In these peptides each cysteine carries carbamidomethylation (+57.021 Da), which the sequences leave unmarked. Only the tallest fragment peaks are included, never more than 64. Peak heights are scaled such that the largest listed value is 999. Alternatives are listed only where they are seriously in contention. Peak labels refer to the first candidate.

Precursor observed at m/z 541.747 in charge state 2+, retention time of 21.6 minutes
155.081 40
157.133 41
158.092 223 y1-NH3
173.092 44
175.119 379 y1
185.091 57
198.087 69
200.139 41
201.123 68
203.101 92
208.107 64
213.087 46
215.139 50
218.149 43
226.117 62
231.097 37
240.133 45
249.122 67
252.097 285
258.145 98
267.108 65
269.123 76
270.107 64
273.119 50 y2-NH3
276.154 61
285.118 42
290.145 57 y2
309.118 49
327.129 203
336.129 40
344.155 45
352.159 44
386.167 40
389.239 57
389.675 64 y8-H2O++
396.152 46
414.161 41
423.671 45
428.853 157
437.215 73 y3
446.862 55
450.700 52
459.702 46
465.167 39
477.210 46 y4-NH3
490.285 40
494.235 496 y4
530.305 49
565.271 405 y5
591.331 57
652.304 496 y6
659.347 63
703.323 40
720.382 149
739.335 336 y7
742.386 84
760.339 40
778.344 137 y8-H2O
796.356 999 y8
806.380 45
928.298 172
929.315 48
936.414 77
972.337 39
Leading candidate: (carb)-SRGSSAGFDR, 90%
Modified residues: carbamylation on the N-terminus | Elemental formula: C42H67N17O17 | Share of listed intensity explained: 52% | Protein match: Proteasome subunit alpha type-6 (PSMA6, P60900) | Species: Homo sapiens | Observed mass: 1081.479 Da | Order taken from the database: S1-R2

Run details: The biological material was derived from Homo sapiens. Sample details: material: monocyte culture supernatant (secretome); method: SDS-PAGE in-gel digest, nanoLC-MS/MS Q Exactive HCD, label-free. Protease for the digest: trypsin. Precursors were fragmented using HCD.